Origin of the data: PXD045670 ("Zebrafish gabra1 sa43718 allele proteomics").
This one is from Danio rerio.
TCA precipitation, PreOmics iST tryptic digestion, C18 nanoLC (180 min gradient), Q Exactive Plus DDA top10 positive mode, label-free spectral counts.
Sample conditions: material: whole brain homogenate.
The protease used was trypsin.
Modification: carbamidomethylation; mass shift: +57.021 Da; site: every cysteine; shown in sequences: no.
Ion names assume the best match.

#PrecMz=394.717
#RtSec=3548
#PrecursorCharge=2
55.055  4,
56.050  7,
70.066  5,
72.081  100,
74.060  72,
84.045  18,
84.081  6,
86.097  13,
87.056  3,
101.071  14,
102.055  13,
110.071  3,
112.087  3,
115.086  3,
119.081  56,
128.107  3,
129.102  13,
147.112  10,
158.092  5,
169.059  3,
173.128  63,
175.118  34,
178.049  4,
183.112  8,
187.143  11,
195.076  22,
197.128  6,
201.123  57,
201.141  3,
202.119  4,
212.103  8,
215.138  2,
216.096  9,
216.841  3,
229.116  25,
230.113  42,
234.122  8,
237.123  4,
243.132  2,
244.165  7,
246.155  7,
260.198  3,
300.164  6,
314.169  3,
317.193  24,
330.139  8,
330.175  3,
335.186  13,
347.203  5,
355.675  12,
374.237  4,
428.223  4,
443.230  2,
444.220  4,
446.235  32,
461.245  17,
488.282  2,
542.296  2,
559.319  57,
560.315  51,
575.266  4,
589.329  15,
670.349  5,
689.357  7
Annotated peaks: 74.060 a1, 84.045 imm. E-H2O, 86.097 imm. L/I, 101.071 imm. Q, 102.055 imm. E, 112.087 imm. R-NH3, 158.092 y1-NH3, 175.118 y1, 202.119 a2, 212.103 b2-H2O, 230.113 b2, 246.155 y2, 300.164 y3-NH3, 314.169 internal IEA, 317.193 y3, 335.186 y6-H2O(2+), 428.223 y4-H2O, 446.235 y4, 542.296 y5-NH3, 559.319 y5, 670.349 y6-NH3
Top hit: TQIEAAR
Assignment confidence: very high, 98%
Other possibilities: n/a
Modified residues: none
Molecular formula: C32H57N11O12
Explained intensity: 39%
Bond coverage: 5 of 6
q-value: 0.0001
Measured neutral mass: 787.419 Da
Residues whose order the peaks leave open: T1-Q2